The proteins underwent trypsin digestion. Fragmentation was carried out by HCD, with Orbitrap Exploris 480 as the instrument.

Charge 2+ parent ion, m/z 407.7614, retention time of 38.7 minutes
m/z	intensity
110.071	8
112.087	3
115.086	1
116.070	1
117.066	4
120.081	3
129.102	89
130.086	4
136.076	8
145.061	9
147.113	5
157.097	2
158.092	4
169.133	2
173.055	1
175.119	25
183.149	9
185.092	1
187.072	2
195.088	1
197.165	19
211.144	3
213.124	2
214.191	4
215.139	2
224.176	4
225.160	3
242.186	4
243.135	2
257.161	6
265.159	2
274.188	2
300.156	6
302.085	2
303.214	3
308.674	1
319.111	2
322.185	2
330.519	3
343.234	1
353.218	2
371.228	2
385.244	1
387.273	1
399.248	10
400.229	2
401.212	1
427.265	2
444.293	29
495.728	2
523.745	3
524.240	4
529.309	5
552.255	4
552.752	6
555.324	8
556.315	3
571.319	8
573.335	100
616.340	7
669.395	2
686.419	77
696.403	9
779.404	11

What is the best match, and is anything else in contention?
KIEGIVR [0.98]

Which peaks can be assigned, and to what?
175.119  y1
274.188  y2
387.273  y3
444.293  y4
573.335  y5
686.419  y6
242.186  b2
371.228  b3
158.092  y1-NH3
257.161  y2-NH3
427.265  y4-NH3
555.324  y5-H2O
669.395  y6-NH3
224.176  b2-H2O
225.160  b2-NH3
353.218  b3-H2O
214.191  a2
343.234  a3
399.248  p-NH3++
187.072  internal EG
215.139  internal IE-CO
243.135  internal IE
300.156  internal IEG
112.087  imm(R-NH3)

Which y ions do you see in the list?
y1, y2, y3, y4, y5 and y6.

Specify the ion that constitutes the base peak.
m/z 573.335 is identified as y5, representing the last 5 residues (EGIVR), charge 1+.

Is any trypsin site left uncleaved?
It contains 1, located after K1.

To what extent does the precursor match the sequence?
The theoretical m/z is 407.7609, which gives an error of +1.2 ppm.